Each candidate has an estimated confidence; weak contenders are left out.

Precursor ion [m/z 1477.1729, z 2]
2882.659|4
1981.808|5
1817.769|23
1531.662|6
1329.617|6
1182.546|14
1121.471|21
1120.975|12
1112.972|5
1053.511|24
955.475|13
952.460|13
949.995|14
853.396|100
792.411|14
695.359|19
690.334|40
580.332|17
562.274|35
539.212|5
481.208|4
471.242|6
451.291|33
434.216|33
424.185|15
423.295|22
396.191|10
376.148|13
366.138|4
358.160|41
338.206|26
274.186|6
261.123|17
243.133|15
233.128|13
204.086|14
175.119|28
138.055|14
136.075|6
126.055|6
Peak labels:
y6 853.396
internal IED 358.160
y5 690.334
y4 562.274
y3 434.216
b4-NH3 451.291
y1 175.119
b3-NH3 338.206
y8 1053.511
y15 1817.769
y18^2 isotope 1121.471
b6-NH3 695.359
internal PY 261.123
b5-NH3 580.332
internal PYY 424.185
internal IE 243.133
y9 1182.546
b7-NH3 792.411
b8-NH3 955.475
y7 952.460
internal DPY 376.148
internal PY-CO 233.128
y18^2 1120.975
Imm-Y 136.075
y12 1531.662
y10 1329.617
internal IIED 471.242
y2 274.186
internal DPYY 539.212
internal PYYG 481.208
Plausible peptides:
* QLIIEDPYYGNDSDFETVYQQC[Carbamidomethyl]VR picked at isotope +1 (prob. 0.85)
* Q[Deamidated]LIIEDPYYGNDSDFETVYQQC[Carbamidomethyl]VR (prob. 0.05)
Deamidation and a 13C precursor both add about 1 Da.
PTMs: carbamidomethylation on C22
Theoretical neutral mass: 2951.3284 Da
Cleavages seen: 13 of 23
Protein match: Low molecular weight phosphotyrosine protein phosphatase (ACP1, P24666)
Precursor neutral mass: 2952.331 Da (M+1 peak)
Residues whose order the peaks leave open: Q1-D6, P7-Y9, G10-D12, S13-D14

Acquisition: The sample originates from Homo sapiens. Sample conditions: method: strong cation exchange fractionation; extract: strong cation exchange peptide fraction; fraction: SCX fraction 3. enzyme=trypsin. Fragmentation was carried out by HCD.